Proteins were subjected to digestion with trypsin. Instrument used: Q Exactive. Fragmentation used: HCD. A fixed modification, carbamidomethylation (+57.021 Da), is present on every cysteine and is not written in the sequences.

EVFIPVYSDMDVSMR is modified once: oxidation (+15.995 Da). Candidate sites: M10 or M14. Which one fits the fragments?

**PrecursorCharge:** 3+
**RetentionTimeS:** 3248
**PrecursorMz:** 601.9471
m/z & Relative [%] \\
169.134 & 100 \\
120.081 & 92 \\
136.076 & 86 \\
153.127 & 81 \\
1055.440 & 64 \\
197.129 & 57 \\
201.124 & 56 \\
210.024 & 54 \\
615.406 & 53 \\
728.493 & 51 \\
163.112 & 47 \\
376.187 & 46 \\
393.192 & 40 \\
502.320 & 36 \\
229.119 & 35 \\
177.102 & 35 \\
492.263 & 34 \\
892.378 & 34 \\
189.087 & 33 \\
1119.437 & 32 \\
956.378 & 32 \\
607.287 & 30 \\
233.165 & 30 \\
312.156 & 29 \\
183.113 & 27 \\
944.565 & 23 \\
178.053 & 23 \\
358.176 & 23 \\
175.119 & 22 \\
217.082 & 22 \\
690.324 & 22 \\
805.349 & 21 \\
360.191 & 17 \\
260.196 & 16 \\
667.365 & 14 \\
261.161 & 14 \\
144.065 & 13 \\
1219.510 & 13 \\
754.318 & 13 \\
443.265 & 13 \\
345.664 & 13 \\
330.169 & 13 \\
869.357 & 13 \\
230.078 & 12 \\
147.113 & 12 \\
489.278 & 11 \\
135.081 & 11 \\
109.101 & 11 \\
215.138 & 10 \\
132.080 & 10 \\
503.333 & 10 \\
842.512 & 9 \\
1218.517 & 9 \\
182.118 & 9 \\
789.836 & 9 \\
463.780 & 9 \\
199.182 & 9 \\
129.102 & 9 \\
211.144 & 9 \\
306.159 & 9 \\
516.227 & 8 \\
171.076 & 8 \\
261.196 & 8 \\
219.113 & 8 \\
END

Take y3 at 393.192, y4 at 492.263 and y5 at 607.287: this evidence fits M10 and not M14. M10 is the modified position, so the peptide reads EVFIPVYSDM(ox)DVSMR.

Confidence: 99%
Peak labels:
y1	175.119
y2	306.159
y3	393.192
y4	492.263
y5	607.287
y6	754.318
y7	869.357
y8	956.378
y9	1119.437
y10	1218.517
b2	229.119
b3	376.187
b4	489.278
y6-CH4SO	690.324
y7-CH4SO	805.349
y8-CH4SO	892.378
y9-CH4SO	1055.440
b3-H2O	358.176
a2	201.124
int. PVY	360.191
immonium F	120.081
immonium Y	136.076
y10 iso1	1219.510